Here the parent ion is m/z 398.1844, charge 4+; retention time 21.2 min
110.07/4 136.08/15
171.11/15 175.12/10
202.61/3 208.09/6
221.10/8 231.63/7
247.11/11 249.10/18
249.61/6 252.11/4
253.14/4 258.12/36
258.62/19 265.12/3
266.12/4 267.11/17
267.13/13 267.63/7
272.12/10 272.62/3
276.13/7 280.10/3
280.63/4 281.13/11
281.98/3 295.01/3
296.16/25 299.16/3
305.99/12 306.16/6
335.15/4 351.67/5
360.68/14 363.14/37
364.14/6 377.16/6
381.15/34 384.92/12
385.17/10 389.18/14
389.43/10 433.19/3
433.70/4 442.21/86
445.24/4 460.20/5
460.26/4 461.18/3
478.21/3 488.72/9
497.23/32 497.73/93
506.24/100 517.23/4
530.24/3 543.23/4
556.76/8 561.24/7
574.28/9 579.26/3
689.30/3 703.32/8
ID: EHNPTQYEERMR 0.99
PTMs: none
Calculated mass: 1588.7052 Da
Explained intensity: 68%
Bond coverage: 10 of 11
Protein: Integrin-linked kinase-associated serine/threonine phosphatase 2C (ILKAP, Q9H0C8)
Species: Homo sapiens
Order taken from the database: E1-H2
What each peak is: imm(H) at 110.07; imm(Y) at 136.08; y1 at 175.12; y3²⁺ at 231.63; b2-H2O at 249.10; internal HN at 252.11; b2 at 267.11; b5-H2O²⁺ at 281.13; y4²⁺ at 296.16; y2 at 306.16; y5-H2O²⁺ at 351.67; y5²⁺ at 360.68; b3-H2O at 363.14; b3 at 381.15; y6-NH3²⁺ at 433.70; y6²⁺ at 442.21; y3-NH3 at 445.24; b4-H2O at 460.20; b4-NH3 at 461.18; b4 at 478.21; y7-H2O²⁺ at 497.23; y7-NH3²⁺ at 497.73; y7²⁺ at 506.24; y8²⁺ at 556.76; b5-H2O at 561.24; y4-NH3 at 574.28; b5 at 579.26; y5-NH3 at 703.32

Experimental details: Biological source: Homo sapiens. Digestion protease: trypsin. MS2 fragmentation method: HCD.